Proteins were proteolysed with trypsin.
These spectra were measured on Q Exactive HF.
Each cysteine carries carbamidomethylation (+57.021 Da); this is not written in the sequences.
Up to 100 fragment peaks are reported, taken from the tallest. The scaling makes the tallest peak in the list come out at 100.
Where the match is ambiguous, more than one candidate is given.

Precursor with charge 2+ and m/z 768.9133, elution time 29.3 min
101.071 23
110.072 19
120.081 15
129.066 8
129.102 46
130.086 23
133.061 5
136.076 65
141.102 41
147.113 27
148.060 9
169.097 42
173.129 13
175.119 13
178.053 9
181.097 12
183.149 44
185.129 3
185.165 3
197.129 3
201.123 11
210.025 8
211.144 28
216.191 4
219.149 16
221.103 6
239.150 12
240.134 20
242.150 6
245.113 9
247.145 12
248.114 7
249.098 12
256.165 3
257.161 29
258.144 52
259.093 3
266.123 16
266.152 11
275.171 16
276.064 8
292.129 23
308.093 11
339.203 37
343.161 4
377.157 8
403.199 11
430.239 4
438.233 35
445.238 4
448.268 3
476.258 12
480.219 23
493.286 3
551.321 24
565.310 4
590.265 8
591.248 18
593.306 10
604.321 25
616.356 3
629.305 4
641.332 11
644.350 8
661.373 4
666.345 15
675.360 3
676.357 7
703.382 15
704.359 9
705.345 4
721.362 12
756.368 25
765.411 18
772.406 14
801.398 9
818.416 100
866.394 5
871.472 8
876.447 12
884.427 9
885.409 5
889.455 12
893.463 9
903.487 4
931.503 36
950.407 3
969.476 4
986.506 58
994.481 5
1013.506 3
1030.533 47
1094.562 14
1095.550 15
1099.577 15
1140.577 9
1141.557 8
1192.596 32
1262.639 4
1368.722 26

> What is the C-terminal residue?
Lysine, K.

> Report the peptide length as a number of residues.
13 amino acid residues.

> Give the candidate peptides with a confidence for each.
PAPLQHQVDIYQK
Estimated confidence: 0.99

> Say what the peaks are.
{"101.071": "imm(Q)", "110.072": "imm(H)", "129.102": "y1-H2O", "130.086": "y1-NH3", "136.076": "imm(Y)", "141.102": "a2", "147.113": "y1", "169.097": "b2", "257.161": "y2-H2O", "258.144": "y2-NH3", "266.152": "b3", "275.171": "y2", "339.203": "internal PLQ", "343.161": "internal QVD", "438.233": "y3", "476.258": "internal PLQH", "480.219": "internal HQVD", "551.321": "y4", "604.321": "internal PLQHQ", "616.356": "a6", "644.350": "b6", "666.345": "y5", "676.357": "y11-NH3^2", "703.382": "internal PLQHQV", "765.411": "y6", "772.406": "b7", "871.472": "b8", "876.447": "y7-NH3", "893.463": "y7", "969.476": "b9-NH3", "986.506": "b9", "1013.506": "y8-NH3", "1030.533": "y8", "1099.577": "b10", "1140.577": "y9-H2O", "1141.557": "y9-NH3", "1262.639": "b11", "1368.722": "y11"}